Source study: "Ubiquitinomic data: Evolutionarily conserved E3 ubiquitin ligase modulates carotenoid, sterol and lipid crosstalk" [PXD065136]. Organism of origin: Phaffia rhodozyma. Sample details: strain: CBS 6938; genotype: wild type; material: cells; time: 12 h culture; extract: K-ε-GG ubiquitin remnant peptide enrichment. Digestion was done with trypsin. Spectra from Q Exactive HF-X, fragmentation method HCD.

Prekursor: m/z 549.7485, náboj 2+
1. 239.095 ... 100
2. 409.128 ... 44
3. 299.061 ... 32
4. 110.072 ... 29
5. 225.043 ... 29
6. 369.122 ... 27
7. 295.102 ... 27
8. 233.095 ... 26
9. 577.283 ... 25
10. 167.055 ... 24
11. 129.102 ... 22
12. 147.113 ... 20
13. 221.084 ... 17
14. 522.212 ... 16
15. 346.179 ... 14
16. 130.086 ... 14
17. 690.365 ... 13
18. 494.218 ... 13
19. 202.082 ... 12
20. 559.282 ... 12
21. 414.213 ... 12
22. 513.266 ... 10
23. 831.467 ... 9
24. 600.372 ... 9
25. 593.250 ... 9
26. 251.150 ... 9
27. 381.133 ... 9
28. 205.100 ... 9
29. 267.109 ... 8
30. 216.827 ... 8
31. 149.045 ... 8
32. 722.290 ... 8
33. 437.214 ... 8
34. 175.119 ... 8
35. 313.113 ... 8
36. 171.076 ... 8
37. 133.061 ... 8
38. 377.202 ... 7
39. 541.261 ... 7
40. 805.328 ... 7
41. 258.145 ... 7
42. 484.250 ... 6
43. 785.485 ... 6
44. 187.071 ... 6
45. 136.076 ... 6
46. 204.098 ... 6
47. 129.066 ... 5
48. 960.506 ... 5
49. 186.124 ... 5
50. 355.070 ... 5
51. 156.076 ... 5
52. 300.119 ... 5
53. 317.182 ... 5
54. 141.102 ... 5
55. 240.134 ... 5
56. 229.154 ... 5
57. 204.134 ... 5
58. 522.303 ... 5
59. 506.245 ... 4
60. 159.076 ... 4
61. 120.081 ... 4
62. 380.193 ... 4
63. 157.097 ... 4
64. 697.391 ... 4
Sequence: [-17.0265]-QC[+57.0215]HIAETEK
Match confidence: 99%
Close rivals: -
Intensity explained: 32%
Observed mass: 1097.482 Da
Fragment matches: 147.113 = y1, 377.202 = y3, 506.245 = y4, 577.283 = y5, 690.365 = y6, 414.213 = y7^2, 409.128 = b3, 522.212 = b4, 593.250 = b5, 722.290 = b6, 129.102 = y1-H2O, 130.086 = y1-NH3, 258.145 = y2-H2O, 805.328 = b7-H2O, 381.133 = a3, 494.218 = a4, 110.072 = immonium H